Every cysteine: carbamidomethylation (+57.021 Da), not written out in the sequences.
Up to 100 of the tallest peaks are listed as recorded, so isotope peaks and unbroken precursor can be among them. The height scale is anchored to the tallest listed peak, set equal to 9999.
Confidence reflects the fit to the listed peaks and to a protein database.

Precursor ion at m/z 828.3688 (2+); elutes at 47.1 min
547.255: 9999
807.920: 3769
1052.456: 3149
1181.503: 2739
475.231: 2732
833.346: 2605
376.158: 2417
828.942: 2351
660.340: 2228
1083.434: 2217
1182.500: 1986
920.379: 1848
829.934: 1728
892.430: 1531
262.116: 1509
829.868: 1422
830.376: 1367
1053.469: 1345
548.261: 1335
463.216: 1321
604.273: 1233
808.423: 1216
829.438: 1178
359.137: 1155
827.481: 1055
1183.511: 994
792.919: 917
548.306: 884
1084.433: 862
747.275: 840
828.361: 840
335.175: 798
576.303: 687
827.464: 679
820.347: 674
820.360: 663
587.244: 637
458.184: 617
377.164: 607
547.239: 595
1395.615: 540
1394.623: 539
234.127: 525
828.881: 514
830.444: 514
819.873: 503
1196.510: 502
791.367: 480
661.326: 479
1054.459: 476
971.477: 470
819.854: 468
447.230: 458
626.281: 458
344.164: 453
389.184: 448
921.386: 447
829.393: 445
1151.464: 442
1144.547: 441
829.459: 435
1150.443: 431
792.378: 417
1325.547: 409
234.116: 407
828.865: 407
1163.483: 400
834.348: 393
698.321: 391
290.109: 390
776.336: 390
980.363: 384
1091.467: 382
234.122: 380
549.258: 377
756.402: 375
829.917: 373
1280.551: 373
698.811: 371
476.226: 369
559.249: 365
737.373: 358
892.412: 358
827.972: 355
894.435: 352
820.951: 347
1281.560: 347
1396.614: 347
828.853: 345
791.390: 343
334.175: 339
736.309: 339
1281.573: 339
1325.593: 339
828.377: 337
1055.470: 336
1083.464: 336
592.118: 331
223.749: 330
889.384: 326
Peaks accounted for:
ion	m/z
y3	335.175
y5	547.255
y6	660.340
y7	791.390
y8	892.430
y9	1052.456
y10	1181.503
y12	1394.623
b2	262.116
b3	376.158
b4	475.231
b5	604.273
y10-H2O	1163.483
b3-NH3	359.137
b5-NH3	587.244
b6-NH3	747.275
b9-H2O	1091.467
a2	234.122
precursor-NH3++	819.854
precursor++	828.361
b3 13C	377.164
y5 13C	548.261
precursor-NH3++ 13C	820.360
precursor++ 13C	828.865
y10 13C	1182.500
y10 13C2	1183.511
y12 13C	1395.615
y12 13C2	1396.614
Interpretation: NFNVECTMLPDGMK (very high)
Modified residues: only the fixed ones
Precursor error: +4.7 ppm
Explained intensity: 45%
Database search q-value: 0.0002
Protein match: OsmC family peroxiredoxin (NEF87_001101, A0ABY6HMS8)
Protein positions: 24-37
Residues whose order the peaks leave open: N1-F2, P10-D11, G12-K14

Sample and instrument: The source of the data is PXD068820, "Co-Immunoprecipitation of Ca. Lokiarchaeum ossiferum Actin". The biological material was derived from Candidatus Lokiarchaeum ossiferum. Experimental condition: material: formaldehyde-crosslinked cell lysate; treatment: anti-Lokiactin antibody pull-down; extract: immunoprecipitation, on-bead digest. Proteolytic enzyme: trypsin. Instrument = timsTOF HT.